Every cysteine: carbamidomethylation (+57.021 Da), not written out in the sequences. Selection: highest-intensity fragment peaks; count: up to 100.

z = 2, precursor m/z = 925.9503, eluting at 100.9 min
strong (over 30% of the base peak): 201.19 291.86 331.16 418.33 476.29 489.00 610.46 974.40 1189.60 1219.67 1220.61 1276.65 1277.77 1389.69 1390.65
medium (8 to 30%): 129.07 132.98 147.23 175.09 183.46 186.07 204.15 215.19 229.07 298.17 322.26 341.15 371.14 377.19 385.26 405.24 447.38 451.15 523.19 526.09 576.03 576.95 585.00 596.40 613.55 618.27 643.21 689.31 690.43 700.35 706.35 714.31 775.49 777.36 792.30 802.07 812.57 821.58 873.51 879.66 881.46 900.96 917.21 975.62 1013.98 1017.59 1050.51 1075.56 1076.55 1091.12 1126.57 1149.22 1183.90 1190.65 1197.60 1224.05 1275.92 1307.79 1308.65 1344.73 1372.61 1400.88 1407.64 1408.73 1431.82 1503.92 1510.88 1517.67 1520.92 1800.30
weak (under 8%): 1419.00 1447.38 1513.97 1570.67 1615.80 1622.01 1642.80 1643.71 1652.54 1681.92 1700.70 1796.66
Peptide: AVCMLSNTTAIAEAWGR (confidence 0.99)
Error: +2.5 ppm
Share of listed intensity explained: 30%
Cleavages seen: 11 of 16
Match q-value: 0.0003
Taxon: Danio rerio
Residues the ladder does not order: A1-C3, A10-I11, E13-A14, W15-G16
Assigned peaks:
1276.65: y12
331.16: b3
1389.69: y13
1277.77: y12 13C
1189.60: y11
974.40: y9
418.33: y3
1390.65: y13 13C
873.51: y8
618.27: y5
689.31: y6
917.21: precursor-H2O(2+)
1190.65: y11 13C
1075.56: y10
175.09: y1
215.19: y2-NH3

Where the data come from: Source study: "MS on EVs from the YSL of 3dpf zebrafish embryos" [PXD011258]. The material is from Danio rerio. Experimental condition: material: extracellular vesicles. Peptides were generated by digestion with trypsin. Measured on LTQ Orbitrap (HCD). Low-resolution MS/MS; allow 0.5 m/z on fragment masses.